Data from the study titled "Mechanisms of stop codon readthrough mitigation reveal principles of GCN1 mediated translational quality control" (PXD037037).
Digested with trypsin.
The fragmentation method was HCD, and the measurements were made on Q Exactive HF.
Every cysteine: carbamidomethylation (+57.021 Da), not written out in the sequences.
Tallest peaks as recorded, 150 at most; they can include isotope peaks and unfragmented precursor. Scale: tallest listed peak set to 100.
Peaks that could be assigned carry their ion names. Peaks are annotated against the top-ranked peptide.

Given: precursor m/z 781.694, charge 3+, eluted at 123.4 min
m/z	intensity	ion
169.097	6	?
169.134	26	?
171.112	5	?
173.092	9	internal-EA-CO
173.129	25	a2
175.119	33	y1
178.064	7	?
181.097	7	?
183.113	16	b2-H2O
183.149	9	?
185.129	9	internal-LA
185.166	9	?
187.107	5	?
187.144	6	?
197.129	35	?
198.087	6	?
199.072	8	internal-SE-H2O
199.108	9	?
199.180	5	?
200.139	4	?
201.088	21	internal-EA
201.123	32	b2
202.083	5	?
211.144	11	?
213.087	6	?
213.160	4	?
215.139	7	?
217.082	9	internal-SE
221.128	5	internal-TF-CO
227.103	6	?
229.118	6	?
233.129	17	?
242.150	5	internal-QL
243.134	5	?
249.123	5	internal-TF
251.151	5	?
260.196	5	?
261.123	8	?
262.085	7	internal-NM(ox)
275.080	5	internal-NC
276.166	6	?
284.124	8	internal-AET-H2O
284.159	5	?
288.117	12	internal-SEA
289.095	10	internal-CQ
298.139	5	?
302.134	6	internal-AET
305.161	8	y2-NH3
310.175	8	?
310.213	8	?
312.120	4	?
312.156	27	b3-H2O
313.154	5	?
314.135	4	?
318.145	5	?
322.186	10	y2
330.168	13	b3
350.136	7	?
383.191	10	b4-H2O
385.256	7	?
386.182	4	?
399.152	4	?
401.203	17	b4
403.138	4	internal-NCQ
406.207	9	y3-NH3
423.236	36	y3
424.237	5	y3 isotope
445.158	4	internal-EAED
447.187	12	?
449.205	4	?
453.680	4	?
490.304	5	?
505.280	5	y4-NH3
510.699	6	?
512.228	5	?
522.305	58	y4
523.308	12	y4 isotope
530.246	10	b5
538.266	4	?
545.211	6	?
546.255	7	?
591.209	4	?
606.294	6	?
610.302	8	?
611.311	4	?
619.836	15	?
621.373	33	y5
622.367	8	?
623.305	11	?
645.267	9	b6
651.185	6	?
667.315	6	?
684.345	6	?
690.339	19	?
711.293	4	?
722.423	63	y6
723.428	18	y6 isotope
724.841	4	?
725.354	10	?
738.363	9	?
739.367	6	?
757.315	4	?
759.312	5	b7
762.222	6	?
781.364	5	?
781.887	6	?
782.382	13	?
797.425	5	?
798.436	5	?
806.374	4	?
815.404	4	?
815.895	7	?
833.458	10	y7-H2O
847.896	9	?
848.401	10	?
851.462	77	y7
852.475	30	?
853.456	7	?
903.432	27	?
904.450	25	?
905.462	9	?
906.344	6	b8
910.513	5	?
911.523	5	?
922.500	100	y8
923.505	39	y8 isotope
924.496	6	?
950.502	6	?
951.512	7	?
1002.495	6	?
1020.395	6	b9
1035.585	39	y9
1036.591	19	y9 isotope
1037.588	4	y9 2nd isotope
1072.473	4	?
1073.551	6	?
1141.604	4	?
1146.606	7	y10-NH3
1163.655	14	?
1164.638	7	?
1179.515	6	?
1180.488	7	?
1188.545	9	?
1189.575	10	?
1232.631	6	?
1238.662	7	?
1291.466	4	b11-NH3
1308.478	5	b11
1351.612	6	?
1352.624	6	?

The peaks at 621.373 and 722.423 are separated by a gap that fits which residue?
Delta = 101.050; match: threonine (T) (residue mass 101.048).

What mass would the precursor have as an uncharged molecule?
Neutral mass: 2342.060 Da; formula: (m/z − 1.00728) × 3.

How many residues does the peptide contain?
20 residues long.

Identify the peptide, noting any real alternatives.
LSEAEDNM(ox)NCQLAETVVTFR
Estimated confidence: 0.99

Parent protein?
Small nuclear ribonucleoprotein Sm D3 (snr-1, Q17348, Caenorhabditis elegans), residues 33 to 52.

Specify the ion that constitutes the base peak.
At m/z 922.500: y8, corresponding to the last 8 residues (AETVVTFR), charge 1+.

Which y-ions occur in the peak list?
y1, y2, y3, y4, y5, y6, y7, y8 and y9.